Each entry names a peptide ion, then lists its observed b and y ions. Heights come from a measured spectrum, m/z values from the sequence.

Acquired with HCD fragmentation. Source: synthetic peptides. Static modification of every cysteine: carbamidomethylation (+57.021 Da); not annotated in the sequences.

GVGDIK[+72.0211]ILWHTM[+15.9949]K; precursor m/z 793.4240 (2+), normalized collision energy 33
```text
147.11/100% = y1
157.10/20% = b2
214.12/11% = b3
294.15/6% = y2
329.15/12% = b4
395.20/8% = y3
442.23/7% = b5
532.25/14% = y4
718.33/9% = y5
944.50/15% = y7
1144.62/11% = y8
```

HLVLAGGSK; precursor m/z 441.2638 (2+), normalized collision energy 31
```text
147.11/36% = y1
234.14/13% = y2
251.15/91% = b2
266.66/1% = y6 2+
267.67/3% = b5 2+
291.17/10% = y3
296.18/4% = b6 2+
316.19/1% = y7 2+
324.70/1% = b7 2+
348.19/22% = y4
350.22/16% = b3
419.22/29% = y5
463.30/7% = b4
532.31/32% = y6
534.34/6% = b5
591.36/2% = b6
631.38/100% = y7
648.38/7% = b7
735.41/4% = b8
744.46/60% = y8
```

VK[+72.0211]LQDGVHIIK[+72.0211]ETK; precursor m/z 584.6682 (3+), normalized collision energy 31
```text
147.11/89% = y1
248.16/45% = y2
289.16/1% = y4 2+
300.19/97% = b2
377.20/18% = y3
402.25/4% = y6 2+
470.78/18% = y7 2+
531.80/7% = b9 2+
541.33/15% = b4
548.82/31% = y9 2+
577.32/38% = y4
670.36/50% = y11 2+
688.40/2% = b11 2+
690.40/38% = y5
713.38/12% = b6
726.91/100% = y12 2+
803.49/21% = y6
826.96/60% = y13 2+
940.55/35% = y7
1096.64/9% = y9
1211.66/32% = y10
1339.72/3% = y11
```

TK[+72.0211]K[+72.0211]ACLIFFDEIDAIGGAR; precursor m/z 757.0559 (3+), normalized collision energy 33
```text
175.12/39% = y1
302.17/11% = b2
303.18/15% = y3
360.20/55% = y4
473.28/33% = y5
502.29/20% = b3
544.32/78% = y6
573.32/18% = b4
659.35/100% = y7
772.43/52% = y8
901.47/45% = y9
1016.50/63% = y10
1163.57/52% = y11
1310.64/39% = y12
1368.69/31% = b10
```

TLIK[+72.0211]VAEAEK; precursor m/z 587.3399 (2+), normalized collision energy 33
```text
147.11/29% = y1
215.14/71% = b2
276.16/7% = y2
314.21/40% = b5 2+
328.22/7% = b3
347.19/18% = y3
423.73/7% = y7 2+
476.24/17% = y4
480.27/26% = y8 2+
514.29/2% = b9 2+
528.34/7% = b4
536.82/2% = y9 2+
547.27/57% = y5
627.41/1% = b5
646.34/78% = y6
698.44/3% = b6
846.46/100% = y7
959.54/80% = y8
1072.62/3% = y9
```

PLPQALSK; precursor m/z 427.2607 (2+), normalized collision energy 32
```text
147.11/12% = y1
211.14/27% = b2
234.14/6% = y2
308.20/1% = b3
322.19/24% = y6 2+
347.23/4% = y3
378.73/1% = y7 2+
418.27/12% = y4
436.26/1% = b4
507.29/1% = b5
546.32/4% = y5
643.38/100% = y6
756.46/8% = y7
```

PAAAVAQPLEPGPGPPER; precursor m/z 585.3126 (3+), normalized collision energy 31
```text
169.10/15% = b2
175.12/32% = y1
240.13/16% = b3
249.64/8% = y4 2+
304.16/5% = y2
311.17/25% = b4
326.67/22% = y6 2+
401.21/11% = y3
403.71/30% = y8 2+
410.24/44% = b5
468.23/6% = y9 2+
481.28/31% = b6
498.27/40% = y4
555.29/8% = y5
573.30/4% = y11 2+
609.34/64% = b7
652.34/19% = y6
706.39/6% = b8
709.36/31% = y7
806.42/100% = y8
819.47/4% = b9
935.46/22% = y9
948.51/9% = b10
1048.54/1% = y10
1102.59/1% = b12
1145.59/2% = y11
```

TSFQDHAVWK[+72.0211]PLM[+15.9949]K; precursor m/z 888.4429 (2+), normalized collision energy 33
```text
147.11/39% = y1
294.15/63% = y2
504.29/100% = y4
716.30/49% = b6
787.34/52% = b7
886.41/31% = b8
1072.48/25% = b9
1272.60/38% = b10
```

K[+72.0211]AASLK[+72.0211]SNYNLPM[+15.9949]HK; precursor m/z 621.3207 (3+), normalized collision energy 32
```text
147.11/17% = y1
264.63/8% = y4 2+
272.16/45% = b2
284.17/21% = y2
321.18/3% = y5 2+
343.20/51% = b3
372.22/22% = b6 2+
378.20/1% = y6 2+
415.73/4% = b7 2+
430.23/12% = b4
431.21/11% = y3
459.73/6% = y7 2+
516.75/1% = y8 2+
528.26/100% = y4
543.31/24% = b5
554.29/10% = b9 2+
560.27/5% = y9 2+
611.31/4% = b10 2+
641.34/20% = y5
660.32/9% = y10 2+
667.85/2% = b11 2+
716.38/1% = b12 2+
716.87/4% = y11 2+
743.43/13% = b6
755.39/31% = y6
760.38/6% = y12 2+
795.90/9% = y13 2+
830.46/3% = b7
831.42/4% = y14 2+
858.42/1% = b14 2+
918.45/15% = y7
944.50/6% = b8
1032.49/13% = y8
1107.57/1% = b9
1119.53/20% = y9
1221.61/3% = b10
1319.64/4% = y10
1334.70/1% = b11
1432.73/1% = y11
1519.76/1% = y12
```

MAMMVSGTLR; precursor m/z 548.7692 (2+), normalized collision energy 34
```text
175.12/21% = y1
203.08/15% = b2
288.20/4% = y2
382.21/27% = y7 2+
446.27/40% = y4
763.41/100% = y7
894.45/48% = y8
965.49/40% = y9
```

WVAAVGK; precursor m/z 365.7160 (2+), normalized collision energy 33
```text
147.11/42% = y1
204.13/100% = y2
286.15/6% = b2
303.20/43% = y3
374.24/22% = y4
445.28/37% = y5
544.35/20% = y6
```

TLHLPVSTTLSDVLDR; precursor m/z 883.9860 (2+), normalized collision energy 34
```text
175.12/89% = y1
215.14/14% = b2
352.20/100% = b3
465.28/19% = b4
502.30/14% = y4
1106.57/7% = y10
1302.69/53% = y12
```